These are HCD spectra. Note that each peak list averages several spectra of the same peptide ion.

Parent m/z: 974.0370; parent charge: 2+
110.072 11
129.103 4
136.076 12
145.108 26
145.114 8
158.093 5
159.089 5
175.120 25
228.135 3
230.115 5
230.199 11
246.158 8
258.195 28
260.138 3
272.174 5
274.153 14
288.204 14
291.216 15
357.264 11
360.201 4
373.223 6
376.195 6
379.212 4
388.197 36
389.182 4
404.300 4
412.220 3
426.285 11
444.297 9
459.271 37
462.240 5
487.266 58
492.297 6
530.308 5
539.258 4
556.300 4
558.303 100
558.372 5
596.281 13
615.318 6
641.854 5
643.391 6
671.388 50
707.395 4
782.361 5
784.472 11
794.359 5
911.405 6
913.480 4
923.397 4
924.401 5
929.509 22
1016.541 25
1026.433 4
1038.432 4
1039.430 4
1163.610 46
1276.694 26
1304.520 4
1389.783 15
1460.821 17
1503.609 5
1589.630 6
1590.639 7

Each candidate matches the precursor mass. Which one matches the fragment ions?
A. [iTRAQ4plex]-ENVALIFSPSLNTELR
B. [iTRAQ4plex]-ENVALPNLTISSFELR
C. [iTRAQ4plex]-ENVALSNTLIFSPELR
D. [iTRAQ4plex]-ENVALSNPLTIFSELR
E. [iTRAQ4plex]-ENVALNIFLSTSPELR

A, [iTRAQ4plex]-ENVALIFSPSLNTELR. The b and y ion matches total 14 for A, 10 for B, 10 for C, 10 for D and 10 for E.

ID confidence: 0.99
Fragment ions: 145.108 = cleaved tag, 158.093 = y1-NH3, 175.120 = y1, 228.135 = LN internal, 246.158 = a1, 274.153 = b1, 288.204 = y2, 360.201 = a2, 388.197 = b2, 412.220 = PSLN internal, 459.271 = a3, 487.266 = b3, 530.308 = a4, 558.303 = b4, 615.318 = y5-NH3, 643.391 = a5, 671.388 = b5, 784.472 = b6, 929.509 = y8, 1016.541 = y9, 1163.610 = y10, 1276.694 = y11, 1389.783 = y12, 1460.821 = y13